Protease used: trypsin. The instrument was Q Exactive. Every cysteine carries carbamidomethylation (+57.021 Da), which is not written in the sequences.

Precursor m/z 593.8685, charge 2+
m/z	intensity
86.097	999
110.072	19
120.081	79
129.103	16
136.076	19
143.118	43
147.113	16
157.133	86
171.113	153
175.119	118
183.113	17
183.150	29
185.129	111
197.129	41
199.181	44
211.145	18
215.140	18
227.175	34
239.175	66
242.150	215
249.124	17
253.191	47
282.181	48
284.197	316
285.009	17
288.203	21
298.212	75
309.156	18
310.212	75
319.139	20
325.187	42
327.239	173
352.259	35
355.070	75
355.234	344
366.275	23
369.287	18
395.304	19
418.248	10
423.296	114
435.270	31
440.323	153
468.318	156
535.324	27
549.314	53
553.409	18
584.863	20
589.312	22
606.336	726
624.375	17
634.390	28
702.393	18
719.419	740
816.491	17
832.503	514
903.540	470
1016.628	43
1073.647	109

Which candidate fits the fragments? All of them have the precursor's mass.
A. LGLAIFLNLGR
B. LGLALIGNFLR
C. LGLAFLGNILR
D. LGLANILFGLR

Answer: B, LGLALIGNFLR. The matched b and y ions number 10 for A, 14 for B, 9 for C and 9 for D.

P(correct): 99%
Fragment annotation: 175.119 y(1)+ | 288.203 y(2)+ | 435.270 y(3)+ | 549.314 y(4)+ | 606.336 y(5)+ | 719.419 y(6)+ | 832.503 y(7)+ | 903.540 y(8)+ | 1016.628 y(9)+ | 1073.647 y(10)+ | 171.113 b(2)+ | 284.197 b(3)+ | 355.234 b(4)+ | 468.318 b(5)+ | 418.248 y(3)-NH3+ | 589.312 y(5)-NH3+ | 702.393 y(6)-NH3+ | 143.118 a(2)+ | 327.239 a(4)+ | 440.323 a(5)+ | 584.863 precursor-H2O++ | 157.133 int LA-CO | 185.129 int LA | 199.181 int LI-CO | 227.175 int LI | 242.150 int GLA | 298.212 int LAL | 319.139 int GNF | 86.097 immonium L/I | 120.081 immonium F